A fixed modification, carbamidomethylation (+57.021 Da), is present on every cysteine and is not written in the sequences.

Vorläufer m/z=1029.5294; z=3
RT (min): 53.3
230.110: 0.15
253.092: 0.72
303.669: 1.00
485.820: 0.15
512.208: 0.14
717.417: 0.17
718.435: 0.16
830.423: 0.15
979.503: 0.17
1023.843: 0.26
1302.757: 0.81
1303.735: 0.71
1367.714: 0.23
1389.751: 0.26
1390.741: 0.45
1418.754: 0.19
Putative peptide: DHTGTVSEESKPSTQLSPLLFDLTSLQR
Posterior probability: 0.60
Next best: n/a
Ions assigned: internal TQ 230.110; b2+ 253.092; b5+ 512.208; y6+ 717.417; y8+ 979.503; p-NH3+++ 1023.843; y11+ 1302.757; y12+ 1389.751

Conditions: Species sampled: Burkholderia sp. H5.7(2011). Cell pellets lysed in SDS buffer with freeze-thaw and bead beating; SDS-PAGE lanes cut into four sections, in-gel trypsin digestion; nanoLC C18 60 min gradient, Q Exactive HF data-dependent MS/MS; three technical replicates. Sample conditions: strain: SRS-46; genome: SAMN08567954; material: cells; treatment: uranyl nitrate; dose: 1000 µM uranium; time: 1 day; medium: 4 M medium with 0.04% yeast extract. Enzyme used for proteolysis: trypsin.